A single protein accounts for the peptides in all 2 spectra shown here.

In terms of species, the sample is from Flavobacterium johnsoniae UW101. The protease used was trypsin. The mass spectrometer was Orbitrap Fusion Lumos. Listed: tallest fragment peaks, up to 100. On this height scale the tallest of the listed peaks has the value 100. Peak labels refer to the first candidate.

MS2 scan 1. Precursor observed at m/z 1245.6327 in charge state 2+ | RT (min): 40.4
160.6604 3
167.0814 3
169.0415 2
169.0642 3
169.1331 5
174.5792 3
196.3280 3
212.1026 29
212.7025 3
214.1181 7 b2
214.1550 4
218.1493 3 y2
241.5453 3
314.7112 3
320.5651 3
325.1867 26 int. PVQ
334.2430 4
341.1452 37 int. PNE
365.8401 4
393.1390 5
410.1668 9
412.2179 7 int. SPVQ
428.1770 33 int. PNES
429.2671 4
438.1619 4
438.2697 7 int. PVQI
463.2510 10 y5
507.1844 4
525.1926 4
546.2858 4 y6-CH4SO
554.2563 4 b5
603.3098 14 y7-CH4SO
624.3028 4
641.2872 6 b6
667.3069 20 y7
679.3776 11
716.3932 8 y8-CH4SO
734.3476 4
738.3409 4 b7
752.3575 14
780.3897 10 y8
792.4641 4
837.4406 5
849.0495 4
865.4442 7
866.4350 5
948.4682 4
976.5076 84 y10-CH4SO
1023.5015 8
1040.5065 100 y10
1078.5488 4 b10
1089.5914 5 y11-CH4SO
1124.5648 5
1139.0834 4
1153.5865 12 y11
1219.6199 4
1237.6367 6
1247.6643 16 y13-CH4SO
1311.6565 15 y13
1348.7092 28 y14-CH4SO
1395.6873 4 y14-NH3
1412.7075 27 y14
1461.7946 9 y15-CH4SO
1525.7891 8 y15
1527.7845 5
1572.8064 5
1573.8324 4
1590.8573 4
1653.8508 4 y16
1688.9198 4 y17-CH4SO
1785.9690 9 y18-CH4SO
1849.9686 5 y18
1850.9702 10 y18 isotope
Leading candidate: VNPNESPVQITGTIPYLGM(ox)TGSAK
Confidence in the match: 0.99

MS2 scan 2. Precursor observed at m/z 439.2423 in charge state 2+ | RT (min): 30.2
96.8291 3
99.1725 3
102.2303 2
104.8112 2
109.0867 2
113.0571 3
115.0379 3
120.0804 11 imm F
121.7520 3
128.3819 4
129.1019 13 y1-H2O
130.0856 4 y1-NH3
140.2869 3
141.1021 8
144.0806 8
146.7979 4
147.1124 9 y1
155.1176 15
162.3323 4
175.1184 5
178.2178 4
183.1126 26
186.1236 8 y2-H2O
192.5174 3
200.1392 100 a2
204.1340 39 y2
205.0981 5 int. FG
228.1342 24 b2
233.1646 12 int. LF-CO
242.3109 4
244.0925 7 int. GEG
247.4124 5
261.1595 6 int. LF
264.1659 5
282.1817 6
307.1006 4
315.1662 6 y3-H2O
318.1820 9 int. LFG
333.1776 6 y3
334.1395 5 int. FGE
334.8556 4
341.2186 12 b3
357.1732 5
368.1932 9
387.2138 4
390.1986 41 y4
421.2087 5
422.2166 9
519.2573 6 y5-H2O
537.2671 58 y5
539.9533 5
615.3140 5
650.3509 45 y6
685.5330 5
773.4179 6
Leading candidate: NLLFGEGK
Confidence in the match: 0.99

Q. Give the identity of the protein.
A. T9SS type A sorting domain-containing protein (Fjoh_3777, A5FDD4).

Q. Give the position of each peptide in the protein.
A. VNPNESPVQITGTIPYLGMTGSAK (271-294), NLLFGEGK (351-358).

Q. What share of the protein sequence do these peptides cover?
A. 32 of 1163 residues covered (3%).